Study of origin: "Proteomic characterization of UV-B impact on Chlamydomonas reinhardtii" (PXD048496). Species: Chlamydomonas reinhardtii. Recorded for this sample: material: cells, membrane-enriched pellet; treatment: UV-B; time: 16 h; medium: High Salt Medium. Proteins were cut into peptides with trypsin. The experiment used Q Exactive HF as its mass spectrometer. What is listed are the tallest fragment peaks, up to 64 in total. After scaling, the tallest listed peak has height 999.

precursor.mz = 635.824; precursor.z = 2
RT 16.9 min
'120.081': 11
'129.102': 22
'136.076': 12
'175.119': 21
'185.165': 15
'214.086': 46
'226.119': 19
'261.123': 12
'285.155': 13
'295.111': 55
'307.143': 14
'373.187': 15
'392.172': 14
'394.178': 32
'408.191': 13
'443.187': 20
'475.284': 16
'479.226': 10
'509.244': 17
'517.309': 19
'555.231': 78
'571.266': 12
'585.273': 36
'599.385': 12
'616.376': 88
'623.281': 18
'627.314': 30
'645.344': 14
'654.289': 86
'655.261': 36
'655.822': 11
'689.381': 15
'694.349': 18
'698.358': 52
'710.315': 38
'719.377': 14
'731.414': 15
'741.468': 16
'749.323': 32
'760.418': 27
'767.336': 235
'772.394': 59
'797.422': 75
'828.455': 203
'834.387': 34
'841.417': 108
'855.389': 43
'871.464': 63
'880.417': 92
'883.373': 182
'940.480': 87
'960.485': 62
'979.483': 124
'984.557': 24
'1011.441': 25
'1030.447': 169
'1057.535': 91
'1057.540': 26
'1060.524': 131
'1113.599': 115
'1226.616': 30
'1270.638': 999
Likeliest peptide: (fo)-EERPDVTLAGR [70%]
Neutral mass: 1269.633 Da
Peaks accounted for: 175.12 y1, 443.19 b3, 517.31 y5, 616.38 y6, 627.31 p-NH3(2+), 655.26 b5, 828.46 y8, 855.39 b7, 984.56 y9, 1113.60 y10, 1270.64 p